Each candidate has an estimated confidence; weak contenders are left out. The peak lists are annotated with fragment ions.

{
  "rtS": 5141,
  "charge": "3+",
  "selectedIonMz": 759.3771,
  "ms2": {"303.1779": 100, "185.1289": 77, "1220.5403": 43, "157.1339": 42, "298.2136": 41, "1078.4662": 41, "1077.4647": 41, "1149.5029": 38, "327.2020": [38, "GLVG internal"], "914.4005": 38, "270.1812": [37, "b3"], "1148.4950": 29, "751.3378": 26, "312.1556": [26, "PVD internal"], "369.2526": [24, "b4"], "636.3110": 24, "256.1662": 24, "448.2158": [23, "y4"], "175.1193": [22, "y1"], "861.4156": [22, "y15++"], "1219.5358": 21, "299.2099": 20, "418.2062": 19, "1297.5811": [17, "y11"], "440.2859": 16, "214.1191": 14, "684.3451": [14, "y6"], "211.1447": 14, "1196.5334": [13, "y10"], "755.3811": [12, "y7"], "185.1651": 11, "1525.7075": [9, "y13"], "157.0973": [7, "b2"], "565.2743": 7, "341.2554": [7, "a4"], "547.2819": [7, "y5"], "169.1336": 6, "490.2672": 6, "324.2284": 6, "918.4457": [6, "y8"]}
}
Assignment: VGLVGEPVDLTYDYAHVGTDR (prob. 99%)
Mods: none
Theoretical neutral mass: 2275.1121 Da
Precursor mass error: -1.1 ppm
Cleavages seen: 13 of 20
Organism: Paracoccus denitrificans
Observed mass: 2275.109 Da
Stretches of unproven order: V1-G2, G5-E6, P7-V8, D9-L10, Y12-D13, G18-D20

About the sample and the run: The origin of the sample is Paracoccus denitrificans PD1222. Protease used: trypsin. Note that the instrument was Q Exactive.